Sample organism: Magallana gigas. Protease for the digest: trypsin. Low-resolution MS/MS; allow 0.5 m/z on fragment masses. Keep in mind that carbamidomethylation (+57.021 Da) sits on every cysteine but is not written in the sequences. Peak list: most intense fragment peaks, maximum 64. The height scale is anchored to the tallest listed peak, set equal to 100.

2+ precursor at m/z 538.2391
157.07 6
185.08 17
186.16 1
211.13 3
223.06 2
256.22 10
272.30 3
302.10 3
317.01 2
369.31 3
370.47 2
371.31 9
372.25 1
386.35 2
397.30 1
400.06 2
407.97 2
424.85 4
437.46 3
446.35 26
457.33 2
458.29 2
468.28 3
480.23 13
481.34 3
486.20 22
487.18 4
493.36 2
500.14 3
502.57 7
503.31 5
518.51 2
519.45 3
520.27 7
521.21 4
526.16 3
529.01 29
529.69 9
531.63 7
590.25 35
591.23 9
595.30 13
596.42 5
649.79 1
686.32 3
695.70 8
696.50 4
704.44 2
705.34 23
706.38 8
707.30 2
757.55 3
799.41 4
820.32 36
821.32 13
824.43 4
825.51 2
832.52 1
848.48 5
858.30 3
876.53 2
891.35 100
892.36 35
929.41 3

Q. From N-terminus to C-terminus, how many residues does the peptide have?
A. 10 residues long.

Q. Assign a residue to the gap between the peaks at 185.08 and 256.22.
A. Here the gap is 71.14, a match for alanine (A) with its residue mass of 71.04.

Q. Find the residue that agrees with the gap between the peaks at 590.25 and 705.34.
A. The residue mass of aspartate (D) is 115.03, which matches the gap of 115.09.

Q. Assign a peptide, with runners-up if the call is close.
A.
#1 ALADDPDCAK (99%)

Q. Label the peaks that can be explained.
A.
157.07	a2
185.08	b2
256.22	b3
371.31	b4
372.25	b4 isotope
446.35	y8^2
468.28	b5-H2O
486.20	b5
487.18	b5 isotope
529.01	parent-H2O^2
590.25	y5
591.23	y5 isotope
705.34	y6
706.38	y6 isotope
820.32	y7
821.32	y7 isotope
858.30	b8
891.35	y8
892.36	y8 isotope
929.41	b9

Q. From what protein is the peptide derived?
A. Plastin-3 (CGI_10020447, K1R2D6), residues 31 to 40 (not unique: other genes encoding it, 3).

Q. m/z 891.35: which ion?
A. m/z 891.35 is due to y8, that is, the last 8 residues (ADDPDCAK), charge 1+.

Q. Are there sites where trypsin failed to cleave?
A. Missed sites: 0.